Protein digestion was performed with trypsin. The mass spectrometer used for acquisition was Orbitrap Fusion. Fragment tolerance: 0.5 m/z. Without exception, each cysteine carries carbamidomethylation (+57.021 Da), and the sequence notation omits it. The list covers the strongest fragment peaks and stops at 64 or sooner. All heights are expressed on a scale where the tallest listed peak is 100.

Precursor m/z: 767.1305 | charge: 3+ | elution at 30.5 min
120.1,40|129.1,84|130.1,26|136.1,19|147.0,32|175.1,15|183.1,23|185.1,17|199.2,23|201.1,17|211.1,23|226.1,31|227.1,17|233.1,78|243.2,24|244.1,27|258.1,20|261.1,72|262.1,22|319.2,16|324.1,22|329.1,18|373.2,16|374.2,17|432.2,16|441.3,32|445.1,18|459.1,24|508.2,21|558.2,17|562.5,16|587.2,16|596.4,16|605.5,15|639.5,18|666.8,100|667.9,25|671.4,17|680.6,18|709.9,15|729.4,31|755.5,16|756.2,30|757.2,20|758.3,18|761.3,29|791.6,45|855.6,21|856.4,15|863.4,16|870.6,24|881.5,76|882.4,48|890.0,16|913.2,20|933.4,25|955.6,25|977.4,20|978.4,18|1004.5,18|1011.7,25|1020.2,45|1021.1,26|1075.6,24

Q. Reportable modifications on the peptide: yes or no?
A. No.

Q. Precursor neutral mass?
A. It is 2298.370 Da, since (m/z − 1.00728) × 3 gives that value.

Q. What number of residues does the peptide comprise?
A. Length: 20 residues.

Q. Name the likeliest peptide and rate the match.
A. LFESIKPLFTNKPLILAINK [very high]

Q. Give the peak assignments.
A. 120.1 = F immonium, 129.1 = y1-18, 147.0 = y1, 233.1 = a2, 244.1 = y2-17 or b2-17, 261.1 = y2 or b2, 374.2 = y3, 441.3 = y8^2+, 445.1 = y4, 459.1 = b4-18, 558.2 = y5, 562.5 = y10^2+, 671.4 = y6, 680.6 = y18^3+ or b18^3+, 709.9 = b12^2+, 729.4 = y19^3+, 761.3 = precursor-18^3+, 791.6 = y14^2+, 855.6 = y15^2+, 881.5 = y8, 882.4 = y8 isotope, 955.6 = y17^2+, 1020.2 = y18^2+ or b18^2+, 1075.6 = b9

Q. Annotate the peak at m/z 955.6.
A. The ion at m/z 955.6 is y17^2+, corresponding to the last 17 residues (SIKPLFTNKPLILAINK), charge 2+.

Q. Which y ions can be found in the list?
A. y1, y3, y4, y5, y6, y8, y10, y14, y15, y17 and y19.